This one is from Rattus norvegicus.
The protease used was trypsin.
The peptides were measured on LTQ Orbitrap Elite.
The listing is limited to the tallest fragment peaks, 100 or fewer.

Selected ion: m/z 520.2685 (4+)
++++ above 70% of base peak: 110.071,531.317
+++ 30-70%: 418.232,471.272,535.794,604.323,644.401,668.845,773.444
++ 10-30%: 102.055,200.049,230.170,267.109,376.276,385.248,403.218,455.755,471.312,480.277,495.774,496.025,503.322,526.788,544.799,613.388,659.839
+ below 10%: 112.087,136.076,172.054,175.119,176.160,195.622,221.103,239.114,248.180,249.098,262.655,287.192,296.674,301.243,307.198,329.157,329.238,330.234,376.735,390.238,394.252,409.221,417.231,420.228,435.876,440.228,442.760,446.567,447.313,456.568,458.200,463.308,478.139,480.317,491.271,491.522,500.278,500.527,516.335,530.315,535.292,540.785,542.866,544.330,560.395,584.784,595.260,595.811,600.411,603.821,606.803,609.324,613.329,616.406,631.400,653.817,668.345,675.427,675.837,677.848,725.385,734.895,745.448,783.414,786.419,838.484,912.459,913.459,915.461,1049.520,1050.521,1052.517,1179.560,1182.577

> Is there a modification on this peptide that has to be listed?
Yes. Modification entry: a TMT 6/10/11-plex tag on the N-terminus, phosphorylation on S13 and a TMT 6/10/11-plex tag on K14.

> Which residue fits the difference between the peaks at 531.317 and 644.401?
Gap 113.084: leucine or isoleucine (L/I), residue mass 113.084.

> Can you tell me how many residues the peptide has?
Number of residues: 14.

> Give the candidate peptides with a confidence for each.
(+229.16)-GMIIEHEGDRPAS(+79.97)K(+229.16) [0.98]

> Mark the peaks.
376.276 y1, 584.784 y8++, 435.876 y9+++, 287.192 b1, 418.232 b2, 531.317 b3, 644.401 b4, 773.444 b5, 455.755 b6++, 456.568 b10+++, 516.335 y3-H3PO4, 613.388 y4-H3PO4, 307.198 y4-H3PO4++, 385.248 y5-H3PO4++, 442.760 y6-H3PO4++, 471.272 y7-H3PO4++, 535.794 y8-H3PO4++, 604.323 y9-H3PO4++, 668.845 y10-H3PO4++, 725.385 y11-H3PO4++, 675.837 b10-NH3++, 390.238 a2, 503.322 a3, 616.406 a4, 745.448 a5, 495.774 precursor-H3PO4++++, 239.114 EH-CO internal, 249.098 EH-H2O internal, 267.109 EH internal, 329.157 GDR internal, 440.228 DRPA internal, 458.200 EGDR internal, 102.055 immonium E, 110.071 immonium H, 112.087 immonium R-NH3, 230.170 whole tag, 496.025 precursor-H3PO4++++ 13C

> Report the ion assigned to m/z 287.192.
m/z 287.192: b1, the first residue (G), charge 1+.

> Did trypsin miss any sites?
None.